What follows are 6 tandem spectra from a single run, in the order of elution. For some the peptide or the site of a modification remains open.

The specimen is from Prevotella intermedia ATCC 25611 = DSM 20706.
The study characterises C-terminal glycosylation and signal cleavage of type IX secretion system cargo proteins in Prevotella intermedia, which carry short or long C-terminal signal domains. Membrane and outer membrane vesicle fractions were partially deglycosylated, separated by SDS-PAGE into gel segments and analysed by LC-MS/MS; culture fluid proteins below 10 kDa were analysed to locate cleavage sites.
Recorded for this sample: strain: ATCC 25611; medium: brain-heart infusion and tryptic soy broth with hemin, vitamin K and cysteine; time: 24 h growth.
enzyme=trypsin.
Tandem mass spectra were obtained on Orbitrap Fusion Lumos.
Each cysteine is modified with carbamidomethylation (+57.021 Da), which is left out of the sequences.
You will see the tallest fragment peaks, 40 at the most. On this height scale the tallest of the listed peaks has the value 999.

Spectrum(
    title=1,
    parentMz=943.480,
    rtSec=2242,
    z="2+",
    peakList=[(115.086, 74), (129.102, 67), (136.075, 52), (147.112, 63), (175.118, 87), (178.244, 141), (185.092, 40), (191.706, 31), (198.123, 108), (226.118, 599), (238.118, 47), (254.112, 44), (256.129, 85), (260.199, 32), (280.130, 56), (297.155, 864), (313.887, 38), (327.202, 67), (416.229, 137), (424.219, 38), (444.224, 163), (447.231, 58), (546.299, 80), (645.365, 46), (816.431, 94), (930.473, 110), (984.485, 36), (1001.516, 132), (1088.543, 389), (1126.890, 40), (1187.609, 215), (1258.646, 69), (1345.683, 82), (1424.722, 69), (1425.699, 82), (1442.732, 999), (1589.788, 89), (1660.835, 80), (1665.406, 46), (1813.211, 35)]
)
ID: [Delta:H(2)C(2)]-AQAFPSAVSANGNVVTGNR (0.90)
Theoretical neutral mass: 1884.9442 Da | Matched intensity: 86%
Peak annotations: 175.118: y1, 447.231: y4, 546.299: y5, 645.365: y6, 816.431: y8, 930.473: y9, 1001.516: y10, 1088.543: y11, 1187.609: y12, 1258.646: y13, 1345.683: y14, 1442.732: y15, 1589.788: y16, 1660.835: y17, 226.118: b2, 297.155: b3, 444.224: b4, 984.485: y10-NH3, 1424.722: y15-H2O, 1425.699: y15-NH3, 280.130: b3-NH3, 198.123: a2, 416.229: a4, 185.092: int. PS, 238.118: int. PSA-H2O, 256.129: int. PSA

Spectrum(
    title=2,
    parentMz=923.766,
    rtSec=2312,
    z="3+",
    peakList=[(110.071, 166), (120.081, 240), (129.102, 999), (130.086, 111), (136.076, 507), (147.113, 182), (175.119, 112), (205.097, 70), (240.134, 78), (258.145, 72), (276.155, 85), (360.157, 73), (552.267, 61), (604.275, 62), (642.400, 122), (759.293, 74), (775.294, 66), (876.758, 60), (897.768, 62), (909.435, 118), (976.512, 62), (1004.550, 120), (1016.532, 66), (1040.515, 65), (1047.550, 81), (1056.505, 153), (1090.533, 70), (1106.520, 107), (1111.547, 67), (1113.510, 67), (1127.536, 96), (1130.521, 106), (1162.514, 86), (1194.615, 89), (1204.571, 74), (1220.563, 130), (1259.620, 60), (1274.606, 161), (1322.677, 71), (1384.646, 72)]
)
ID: FGIKPVM[Oxidation]GEDNYQFAFNDKM[Dioxidation]IEK (0.85) / another sequence or form (0.15)
Theoretical neutral mass: 2768.2826 Da | Matched intensity: 66%
Peak annotations: 147.113: y1, 276.155: y2, 552.267: y4, 909.435: y7, 1056.505: y8, 1127.536: y9, 1274.606: y10, 1162.514: y19²⁺, 205.097: b2, 642.400: b6, 1090.533: b10, 1204.571: b11, 129.102: y1-H2O, 130.086: y1-NH3, 258.145: y2-H2O, 1384.646: y11-H2O, 1130.521: y19-CH4SO²⁺, 120.081: immonium F, 136.076: immonium Y

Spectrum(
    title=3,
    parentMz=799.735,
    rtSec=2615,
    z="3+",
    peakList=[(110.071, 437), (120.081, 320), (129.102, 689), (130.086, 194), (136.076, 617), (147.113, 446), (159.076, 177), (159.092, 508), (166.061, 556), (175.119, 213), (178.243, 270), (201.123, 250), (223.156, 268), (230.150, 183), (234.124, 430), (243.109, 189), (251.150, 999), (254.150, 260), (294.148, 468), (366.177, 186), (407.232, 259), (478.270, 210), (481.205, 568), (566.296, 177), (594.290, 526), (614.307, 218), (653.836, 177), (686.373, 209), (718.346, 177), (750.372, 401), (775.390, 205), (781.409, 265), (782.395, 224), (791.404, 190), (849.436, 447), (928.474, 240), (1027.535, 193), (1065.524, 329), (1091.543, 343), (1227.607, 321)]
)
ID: IHDDIKVEDIQNQVEE[Methyl]ALM[Oxidation]K (0.45) / IHDDIKVEDIQNQVE[Methyl]EALM[Oxidation]K (0.45)
Peak annotations for the first candidate: 147.113: y1, 294.148: y2, 407.232: y3, 478.270: y4, 750.372: y6, 849.436: y7, 1091.543: y9, 251.150: b2, 366.177: b3, 481.205: b4, 594.290: b5, 1065.524: b9, 653.836: b11²⁺, 129.102: y1-H2O, 130.086: y1-NH3, 230.150: y2-CH4SO, 686.373: y6-CH4SO, 223.156: a2, 566.296: a5, 243.109: int. QN, 110.071: immonium H

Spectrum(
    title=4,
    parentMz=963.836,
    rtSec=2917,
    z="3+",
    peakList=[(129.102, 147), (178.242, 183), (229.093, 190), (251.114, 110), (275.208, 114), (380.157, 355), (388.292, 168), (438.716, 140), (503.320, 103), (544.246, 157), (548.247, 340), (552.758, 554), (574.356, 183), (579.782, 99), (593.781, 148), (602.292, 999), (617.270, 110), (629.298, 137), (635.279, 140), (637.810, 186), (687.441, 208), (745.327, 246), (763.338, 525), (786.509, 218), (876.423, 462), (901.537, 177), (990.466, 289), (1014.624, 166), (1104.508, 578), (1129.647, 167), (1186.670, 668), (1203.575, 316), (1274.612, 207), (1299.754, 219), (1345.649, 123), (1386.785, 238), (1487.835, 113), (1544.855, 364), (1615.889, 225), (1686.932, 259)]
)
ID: [Delta:H(2)C(2)]-HSEPASQINNVAAGTSLGDLDVLADLKK (0.85) / another sequence or form (0.15)
Theoretical neutral mass: 2888.4880 Da | Matched intensity: 97%
Peak annotations: 275.208: y2, 388.292: y3, 503.320: y4, 574.356: y5, 687.441: y6, 786.509: y7, 901.537: y8, 1014.624: y9, 1129.647: y10, 1186.670: y11, 1299.754: y12, 1386.785: y13, 1487.835: y14, 1544.855: y15, 1615.889: y16, 1686.932: y17, 251.114: b2, 380.157: b3, 548.247: b5, 635.279: b6, 763.338: b7, 876.423: b8, 438.716: b8²⁺, 990.466: b9, 1104.508: b10, 552.758: b10²⁺, 1203.575: b11, 602.292: b11²⁺, 1274.612: b12, 637.810: b12²⁺, 1345.649: b13, 129.102: y1-H2O, 617.270: b6-H2O, 745.327: b7-H2O, 544.246: b10-NH3²⁺, 593.781: b11-NH3²⁺, 629.298: b12-NH3²⁺, 229.093: int. NN

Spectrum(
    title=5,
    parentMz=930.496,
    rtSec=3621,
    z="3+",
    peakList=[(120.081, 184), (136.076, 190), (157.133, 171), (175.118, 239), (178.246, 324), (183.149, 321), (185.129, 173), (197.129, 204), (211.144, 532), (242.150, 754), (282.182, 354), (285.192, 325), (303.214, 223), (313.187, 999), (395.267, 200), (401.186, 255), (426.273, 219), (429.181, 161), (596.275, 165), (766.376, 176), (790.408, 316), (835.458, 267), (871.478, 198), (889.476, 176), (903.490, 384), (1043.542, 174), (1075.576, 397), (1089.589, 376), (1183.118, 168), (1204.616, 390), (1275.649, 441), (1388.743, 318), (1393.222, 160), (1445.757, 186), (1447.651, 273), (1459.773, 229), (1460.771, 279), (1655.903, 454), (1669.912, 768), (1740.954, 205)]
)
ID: AGIAIAEM[Oxidation]YLAPLALADSVLTE[Methyl]NEKR (0.45) / AGIAIAEM[Oxidation]YLAPLALADSVLTENE[Methyl]KR (0.45) / another sequence or form (0.10)
Peak annotations for the first candidate: 175.118: y1, 303.214: y2, 790.408: y6, 903.490: y7, 1089.589: y9, 1204.616: y10, 1275.649: y11, 1388.743: y12, 1459.773: y13, 1669.912: y15, 835.458: y15²⁺, 1740.954: y16, 242.150: b3, 313.187: b4, 426.273: b5, 285.192: a4, 157.133: int. IA-CO, 183.149: int. PL-CO, 185.129: int. IA, 211.144: int. PL, 282.182: int. LAP, 395.267: int. LAPL, 136.076: immonium Y, 1460.771: y13 13C

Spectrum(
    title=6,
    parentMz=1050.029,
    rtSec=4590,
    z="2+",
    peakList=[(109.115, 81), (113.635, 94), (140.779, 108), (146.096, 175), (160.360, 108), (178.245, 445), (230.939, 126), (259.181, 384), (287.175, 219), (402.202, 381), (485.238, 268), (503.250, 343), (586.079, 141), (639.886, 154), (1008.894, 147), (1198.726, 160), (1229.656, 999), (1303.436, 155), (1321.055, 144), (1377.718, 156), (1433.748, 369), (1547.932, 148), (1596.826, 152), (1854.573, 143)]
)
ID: [Delta:H(2)C(2)]-LFDTYGFPLDLTELICR (0.40) / another sequence or form (0.60)
Peak annotations: 1229.656: y10, 1433.748: y12, 1596.826: y13, 287.175: b2, 402.202: b3, 503.250: b4, 485.238: b4-H2O, 259.181: a2